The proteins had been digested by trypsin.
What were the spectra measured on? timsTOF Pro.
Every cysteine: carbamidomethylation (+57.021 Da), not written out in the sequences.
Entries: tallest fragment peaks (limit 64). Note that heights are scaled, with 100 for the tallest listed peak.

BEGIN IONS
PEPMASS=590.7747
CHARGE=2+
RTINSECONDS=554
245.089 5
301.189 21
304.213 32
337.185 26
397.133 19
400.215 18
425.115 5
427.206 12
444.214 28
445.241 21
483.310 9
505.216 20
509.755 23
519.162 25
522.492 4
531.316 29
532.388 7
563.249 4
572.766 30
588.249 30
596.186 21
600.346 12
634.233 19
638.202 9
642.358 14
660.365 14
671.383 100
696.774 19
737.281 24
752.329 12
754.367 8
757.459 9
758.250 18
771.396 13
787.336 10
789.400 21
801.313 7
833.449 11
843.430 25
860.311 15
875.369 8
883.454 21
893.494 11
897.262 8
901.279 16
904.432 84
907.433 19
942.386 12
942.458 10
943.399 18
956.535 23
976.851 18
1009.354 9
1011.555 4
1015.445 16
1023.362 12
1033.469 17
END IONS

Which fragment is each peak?
531.316,y4
660.365,y5 +E
789.400,y6 +E
904.432,y7 +D
1033.469,y8 +E
642.358,y5-H2O
771.396,y6-H2O
444.214,y7-NH3^2
1015.445,y8-H2O
860.311,b7-H2O

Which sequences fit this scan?
FEDEEVEKR (prob. 0.99)

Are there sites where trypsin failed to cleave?
1 skipped, after K8.

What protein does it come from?
folate gamma-glutamyl hydrolase (A0A8C7Q0D3, Oncorhynchus mykiss), residues 293 to 301; number of other genes with the same peptide: 7.

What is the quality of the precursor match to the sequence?
Calc. m/z 590.7777, error -5.0 ppm.

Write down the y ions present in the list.
y4, y5, y6, y7 and y8.